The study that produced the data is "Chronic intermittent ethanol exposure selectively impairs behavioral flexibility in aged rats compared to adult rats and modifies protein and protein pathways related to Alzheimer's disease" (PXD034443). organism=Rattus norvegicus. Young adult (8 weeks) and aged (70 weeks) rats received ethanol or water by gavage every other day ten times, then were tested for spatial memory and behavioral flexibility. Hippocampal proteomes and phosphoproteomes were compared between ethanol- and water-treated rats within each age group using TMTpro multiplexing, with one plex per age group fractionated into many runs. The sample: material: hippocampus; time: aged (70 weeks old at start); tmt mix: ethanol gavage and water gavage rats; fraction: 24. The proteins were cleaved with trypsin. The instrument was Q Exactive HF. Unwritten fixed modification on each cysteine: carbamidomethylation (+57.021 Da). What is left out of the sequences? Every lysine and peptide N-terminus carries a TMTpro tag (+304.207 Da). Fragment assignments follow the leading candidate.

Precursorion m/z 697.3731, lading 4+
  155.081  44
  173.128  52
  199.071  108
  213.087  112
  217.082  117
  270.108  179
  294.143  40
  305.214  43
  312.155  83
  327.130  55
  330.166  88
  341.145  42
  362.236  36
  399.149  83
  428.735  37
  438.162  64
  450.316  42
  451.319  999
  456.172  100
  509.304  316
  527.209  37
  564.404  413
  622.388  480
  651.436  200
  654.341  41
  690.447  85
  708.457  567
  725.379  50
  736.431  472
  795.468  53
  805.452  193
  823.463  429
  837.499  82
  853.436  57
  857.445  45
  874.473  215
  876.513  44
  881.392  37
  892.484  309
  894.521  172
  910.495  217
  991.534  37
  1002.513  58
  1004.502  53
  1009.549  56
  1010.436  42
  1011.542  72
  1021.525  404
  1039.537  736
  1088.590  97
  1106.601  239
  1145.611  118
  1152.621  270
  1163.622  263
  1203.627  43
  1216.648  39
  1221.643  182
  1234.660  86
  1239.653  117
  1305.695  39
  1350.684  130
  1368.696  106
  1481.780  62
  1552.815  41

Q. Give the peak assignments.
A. y(1) +K 451.32 | y(2) +L 564.40 | y(3) +S 651.44 | y(4) +G 708.46 | y(5) +E 837.50 | y(6) +G 894.52 | y(7) +D 1009.55 | y(8) +P 1106.60 | y(9) +G 1163.62 | y(10) +A 1234.66 | y(11) +A 1305.70 | y(15)++ 874.47 | b(1) +G 362.24 | b(2) +F 509.30 | b(3) +L 622.39 | b(4) +N 736.43 | b(5) +S 823.46 | b(6) +S 910.50 | b(7) +E 1039.54 | b(8) +L 1152.62 | b(9) +S 1239.65 | b(10) +E 1368.70 | b(11) +L 1481.78 | b(12) +A 1552.82 | y(4)-H2O 690.45 | y(6)-H2O 876.51 | y(7)-H2O 991.53 | y(8)-H2O 1088.59 | y(9)-H2O 1145.61 | y(10)-H2O 1216.65 | b(5)-H2O 805.45 | b(6)-H2O 892.48 | b(7)-H2O 1021.53 | b(9)-H2O 1221.64 | b(10)-H2O 1350.68 | a(5) 795.47 | a(7) 1011.54 | int. GP 155.08 | int. SE-H2O 199.07 | int. PD 213.09 | int. SE 217.08 | int. GPD 270.11 | int. SEL-H2O 312.16 | int. GPDG 327.13 | int. SEL 330.17 | int. AGPD 341.15 | int. PDGE 399.15 | int. PDGEG 456.17 | intact tag 305.21

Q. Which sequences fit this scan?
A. GFLNSSELSELAAGPDGEGSLK - firm